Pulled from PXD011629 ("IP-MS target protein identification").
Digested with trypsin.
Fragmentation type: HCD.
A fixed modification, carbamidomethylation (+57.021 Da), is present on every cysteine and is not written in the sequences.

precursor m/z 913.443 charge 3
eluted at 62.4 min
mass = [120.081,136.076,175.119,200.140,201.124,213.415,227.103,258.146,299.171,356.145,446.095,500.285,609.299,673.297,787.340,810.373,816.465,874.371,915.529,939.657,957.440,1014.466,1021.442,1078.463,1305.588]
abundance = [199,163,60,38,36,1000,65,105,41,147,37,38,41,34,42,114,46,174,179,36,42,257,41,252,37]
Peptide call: SLGLFGLQVPEEYGGLGFSNTM(ox)YSR 90%
Bond coverage: 11 of 24
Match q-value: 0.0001
Species: Homo sapiens
Measured neutral mass: 2737.307 Da
Order not shown by the fragments: S1-L2, L4-Q8, P10-Y13, G14-L16, T21-S24
Peak annotations: 120.081 = immonium F | 136.076 = immonium Y | 175.119 = y1 | 201.124 = b2 | 227.103 = internal PE | 258.146 = b3 | 299.171 = internal GLQ | 356.145 = internal PEE | 500.285 = b5-H2O | 609.299 = y5-CH4SO | 673.297 = y5 | 787.340 = y6 | 810.373 = y7-CH4SO | 816.465 = b8 | 874.371 = y7 | 915.529 = b9 | 957.440 = y8-CH4SO | 1014.466 = y9-CH4SO | 1021.442 = y8 | 1078.463 = y9 | 1305.588 = y12